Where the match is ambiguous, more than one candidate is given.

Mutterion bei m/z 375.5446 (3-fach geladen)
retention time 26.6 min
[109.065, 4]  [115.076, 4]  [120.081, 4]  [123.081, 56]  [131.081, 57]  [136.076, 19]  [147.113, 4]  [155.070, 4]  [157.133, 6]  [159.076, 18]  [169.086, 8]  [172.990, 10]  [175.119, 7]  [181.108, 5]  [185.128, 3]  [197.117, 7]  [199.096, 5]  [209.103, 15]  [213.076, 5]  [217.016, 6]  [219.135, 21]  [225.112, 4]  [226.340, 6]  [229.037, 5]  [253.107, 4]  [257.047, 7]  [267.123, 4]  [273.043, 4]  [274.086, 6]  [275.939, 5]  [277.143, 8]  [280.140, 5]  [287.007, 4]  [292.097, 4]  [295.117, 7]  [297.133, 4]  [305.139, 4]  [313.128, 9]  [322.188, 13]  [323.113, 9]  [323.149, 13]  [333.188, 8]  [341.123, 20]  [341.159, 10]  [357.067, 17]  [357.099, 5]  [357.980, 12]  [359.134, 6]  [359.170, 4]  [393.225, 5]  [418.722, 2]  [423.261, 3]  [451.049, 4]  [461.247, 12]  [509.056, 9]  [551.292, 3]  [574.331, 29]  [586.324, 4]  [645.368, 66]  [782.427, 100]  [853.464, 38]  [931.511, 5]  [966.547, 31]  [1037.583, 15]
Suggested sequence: SALAHALQSAR
P(correct): 99%
Alternative assignments: n/a
Mods: none
Formula: C47H81N17O15
Monoisotopic mass: 1123.6098 Da
Precursor mass error: +1.9 ppm
Matched intensity: 55%
Bond coverage: 9 of 10
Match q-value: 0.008
Observed mass: 1123.612 Da
Order taken from the database: S9-A10
Labelled peaks: {"y1": 175.119, "y3": 333.188, "y4": 461.247, "y5": 574.331, "y6": 645.368, "y7": 782.427, "y8": 853.464, "y9": 966.547, "y10": 1037.583, "b2": 159.076, "b6": 551.292, "y8-NH3++": 418.722, "a2": 131.081, "internal AL-CO": 157.133, "internal AH-CO": 181.108, "internal AL": 185.128, "internal AH": 209.103, "internal AHA": 280.140, "internal LAH": 322.188, "internal ALAH": 393.225}

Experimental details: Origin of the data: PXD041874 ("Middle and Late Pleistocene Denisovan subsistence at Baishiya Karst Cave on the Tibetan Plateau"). Experimental condition: material: bone; setting: modern reference specimen. Cleavage enzyme: trypsin. Run on Orbitrap Exploris 480.